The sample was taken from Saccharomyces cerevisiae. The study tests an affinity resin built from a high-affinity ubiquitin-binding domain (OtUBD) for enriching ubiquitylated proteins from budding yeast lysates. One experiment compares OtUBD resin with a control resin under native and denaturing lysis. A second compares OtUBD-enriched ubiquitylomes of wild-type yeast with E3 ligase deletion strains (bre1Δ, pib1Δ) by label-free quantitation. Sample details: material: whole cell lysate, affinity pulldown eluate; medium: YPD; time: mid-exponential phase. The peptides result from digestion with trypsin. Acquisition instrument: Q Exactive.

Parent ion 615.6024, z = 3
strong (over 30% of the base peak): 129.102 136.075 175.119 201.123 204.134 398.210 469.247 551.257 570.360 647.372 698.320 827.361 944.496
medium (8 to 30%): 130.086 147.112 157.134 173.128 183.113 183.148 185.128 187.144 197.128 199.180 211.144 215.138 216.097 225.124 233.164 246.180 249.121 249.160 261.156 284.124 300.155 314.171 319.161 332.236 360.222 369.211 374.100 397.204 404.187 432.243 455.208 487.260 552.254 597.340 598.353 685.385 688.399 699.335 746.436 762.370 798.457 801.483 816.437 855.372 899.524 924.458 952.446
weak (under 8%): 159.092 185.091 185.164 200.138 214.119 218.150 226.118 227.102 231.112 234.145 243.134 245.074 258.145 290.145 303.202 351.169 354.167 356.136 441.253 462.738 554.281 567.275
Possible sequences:
* AHM(ox)VVEDGYEFFNDR (99%)
Mods: oxidation on M3 | Elemental formula: C81H113N21O27S | Monoisotopic mass: 1843.7835 Da | Share of listed intensity explained: 25% | Bond coverage: 10 of 14 | Order taken from the database: A1-M3, E6-G8
Assigned peaks:
Imm-Y	136.075
y1	175.119
y2	290.145
b3	356.136
y3	404.187
b4	455.208
y4	551.257
b5	554.281
y5	698.320
y6	827.361
b8	855.372